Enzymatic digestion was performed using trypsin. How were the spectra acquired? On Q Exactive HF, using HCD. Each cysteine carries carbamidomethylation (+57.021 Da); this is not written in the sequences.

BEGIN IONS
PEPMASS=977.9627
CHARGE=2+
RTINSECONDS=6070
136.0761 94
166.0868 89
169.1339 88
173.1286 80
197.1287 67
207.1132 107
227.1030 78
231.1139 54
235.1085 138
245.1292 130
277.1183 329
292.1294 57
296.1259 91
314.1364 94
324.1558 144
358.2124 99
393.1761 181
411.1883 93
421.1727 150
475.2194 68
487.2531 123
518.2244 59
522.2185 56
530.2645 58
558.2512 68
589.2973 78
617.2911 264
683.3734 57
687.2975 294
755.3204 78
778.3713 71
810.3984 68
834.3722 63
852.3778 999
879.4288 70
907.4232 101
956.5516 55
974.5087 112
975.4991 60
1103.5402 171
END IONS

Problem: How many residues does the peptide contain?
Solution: 17 residues.

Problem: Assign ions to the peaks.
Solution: 166.0868 y1+; 755.3204 y6+; 852.3778 y7+; 235.1085 b2+; 292.1294 b3+; 421.1727 b4+; 518.2244 b5+; 617.2911 b6+; 974.5087 b9+; 1103.5402 b10+; 277.1183 y2-H2O+; 834.3722 y7-H2O+; 207.1132 a2+; 393.1761 a4+; 589.2973 a6+; 169.1339 internal PV-CO; 197.1287 internal PV; 227.1030 internal EP; 245.1292 internal PF; 296.1259 internal PES-H2O; 314.1364 internal PES; 324.1558 internal EPP; 358.2124 internal PFI; 411.1883 internal PPES; 487.2531 internal PFIE; 683.3734 internal PVPFIE; 687.2975 internal PPESFE; 136.0761 Y immonium

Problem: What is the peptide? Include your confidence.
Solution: {"YAGEPVPFIEPPESFEF": "99%"}

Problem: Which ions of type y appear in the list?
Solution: y1, y6 and y7.

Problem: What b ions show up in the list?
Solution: b2, b3, b4, b5, b6, b9 and b10.

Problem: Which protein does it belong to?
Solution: Leucine-rich PPR motif-containing protein, mitochondrial (LRPPRC, P42704), residues 1365 to 1381.